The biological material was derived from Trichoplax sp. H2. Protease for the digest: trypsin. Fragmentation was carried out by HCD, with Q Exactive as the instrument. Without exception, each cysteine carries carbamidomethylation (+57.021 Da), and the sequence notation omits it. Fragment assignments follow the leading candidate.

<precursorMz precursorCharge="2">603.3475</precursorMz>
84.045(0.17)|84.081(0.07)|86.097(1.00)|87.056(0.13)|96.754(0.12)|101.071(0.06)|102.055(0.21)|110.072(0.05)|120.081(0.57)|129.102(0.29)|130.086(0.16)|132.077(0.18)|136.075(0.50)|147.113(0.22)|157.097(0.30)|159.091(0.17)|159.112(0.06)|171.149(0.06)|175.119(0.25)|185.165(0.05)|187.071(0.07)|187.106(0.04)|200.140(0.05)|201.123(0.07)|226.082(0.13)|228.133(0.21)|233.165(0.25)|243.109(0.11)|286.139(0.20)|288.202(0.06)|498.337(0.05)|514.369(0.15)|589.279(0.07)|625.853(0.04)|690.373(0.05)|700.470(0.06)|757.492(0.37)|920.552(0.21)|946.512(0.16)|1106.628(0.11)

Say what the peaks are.
86.097 [immonium L/I], 136.075 [immonium Y], 757.492 [y7], 157.097 [b2], 129.102 [a2], 175.119 [y1], 102.055 [immonium E], 920.552 [y8], 286.139 [b3], 84.045 [immonium E-H2O], 514.369 [y4], 1106.628 [y10], 187.071 [int. GE], 288.202 [y2], 700.470 [y6], 159.112 [int. SV-CO], 187.106 [int. SV]

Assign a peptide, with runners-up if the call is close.
VGEYGSVLLIR - very strong, 99%

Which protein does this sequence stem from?
Rieske domain-containing protein (TRIADDRAFT_59728, B3S697, Trichoplax adhaerens), residues 6 to 16.

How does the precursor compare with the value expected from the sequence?
Theory gives m/z 603.3481; the error is then -0.9 ppm.

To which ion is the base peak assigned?
m/z: 86.097 | Ion: immonium L/I | Description: the immonium ion of leucine or isoleucine

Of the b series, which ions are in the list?
b2 and b3.